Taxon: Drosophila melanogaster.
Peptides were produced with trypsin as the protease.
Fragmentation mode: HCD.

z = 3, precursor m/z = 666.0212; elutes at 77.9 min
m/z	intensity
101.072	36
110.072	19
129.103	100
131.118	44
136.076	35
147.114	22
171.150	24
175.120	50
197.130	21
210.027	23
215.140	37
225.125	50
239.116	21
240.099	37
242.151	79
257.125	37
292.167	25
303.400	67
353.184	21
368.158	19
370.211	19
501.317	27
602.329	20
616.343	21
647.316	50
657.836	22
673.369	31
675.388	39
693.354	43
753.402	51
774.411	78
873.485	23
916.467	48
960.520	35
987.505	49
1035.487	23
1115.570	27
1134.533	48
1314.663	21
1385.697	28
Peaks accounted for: 175.120 = y1 | 501.317 = y4 | 616.343 = y5 | 753.402 = y6 | 916.467 = y7 | 987.505 = y8 | 1115.570 = y9 | 1314.663 = y11 | 657.836 = y11^2 | 1385.697 = y12 | 693.354 = y12^2 | 242.151 = b2 | 370.211 = b3 | 225.125 = b2-NH3 | 353.184 = b3-NH3 | 257.125 = int QQ | 101.072 = Q immonium | 110.072 = H immonium | 136.076 = Y immonium
Best hit: IQQQIAAQQAYHDNLVR [0.99]
Mods: none | Calculated mass: 1995.0286 Da | Mass error: +6.6 ppm | Matched intensity: 46% | Bond coverage: 11 of 16 | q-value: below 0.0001 | Neutral mass: 1995.042 Da